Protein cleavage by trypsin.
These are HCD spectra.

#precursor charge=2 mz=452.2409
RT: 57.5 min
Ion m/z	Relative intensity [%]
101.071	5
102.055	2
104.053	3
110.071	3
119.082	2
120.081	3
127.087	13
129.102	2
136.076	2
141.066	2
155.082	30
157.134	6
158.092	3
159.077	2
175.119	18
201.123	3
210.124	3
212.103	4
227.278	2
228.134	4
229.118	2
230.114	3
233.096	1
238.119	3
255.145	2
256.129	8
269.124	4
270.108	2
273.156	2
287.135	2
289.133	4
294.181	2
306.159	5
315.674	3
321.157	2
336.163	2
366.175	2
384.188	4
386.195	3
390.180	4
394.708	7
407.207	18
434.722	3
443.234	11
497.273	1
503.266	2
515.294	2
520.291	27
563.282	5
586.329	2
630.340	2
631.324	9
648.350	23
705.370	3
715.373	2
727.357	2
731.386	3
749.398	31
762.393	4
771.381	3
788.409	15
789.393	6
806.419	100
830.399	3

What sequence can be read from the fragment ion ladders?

From precursor m/z 452.2409 and charge 2+, the neutral mass comes to 902.467 Da.

y series, reading in from the C-terminus, initial value water plus a proton (19.018):
y1 175.119: +156.101 = R
y2 306.159: +131.040 = M
y3 407.207: +101.048 = T
y4 520.291: +113.084 = L/I
y5 648.350: +128.059 = Q
y6 749.398: +101.048 = T
y7 806.419: +57.021 = G
Delta (MH+ - last y): 97.06 = P

From a start of one proton (1.007), the b ions read from the N-terminal end:
b2 155.082: +154.075 = a gap that fits G + P (order open)
b3 256.129: +101.047 = T
b4 384.188: +128.059 = Q
b5 497.273: +113.085 = L/I
Gap between the last b ion and the whole peptide (MH+, less water): 388.19 = a gap, left open

Matched to PGTQLTMR, 902.464 Da calc. The ladders do not distinguish L from I.

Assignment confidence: firm, 99%
Annotation:
ion	m/z
immonium Q	101.071
immonium M	104.053
a2	127.087
int GT-H2O	141.066
b2	155.082
y1-NH3	158.092
int GT	159.077
y1	175.119
int TQ-H2O	212.103
a3	228.134
int TQ	230.114
int TM	233.096
b3-H2O	238.119
b3	256.129
int GTQ-H2O	269.124
int GTQ	287.135
y2-NH3	289.133
y2	306.159
y5-H2O(2+)	315.674
b4-H2O	366.175
b4	384.188
y3-NH3	390.180
y7-H2O(2+)	394.708
y3	407.207
prec-H2O(2+)	443.234
b5	497.273
y4-NH3	503.266
y4	520.291
y5-H2O	630.340
y5-NH3	631.324
y5	648.350
y6-H2O	731.386
y6	749.398
y7-H2O	788.409
y7-NH3	789.393
y7	806.419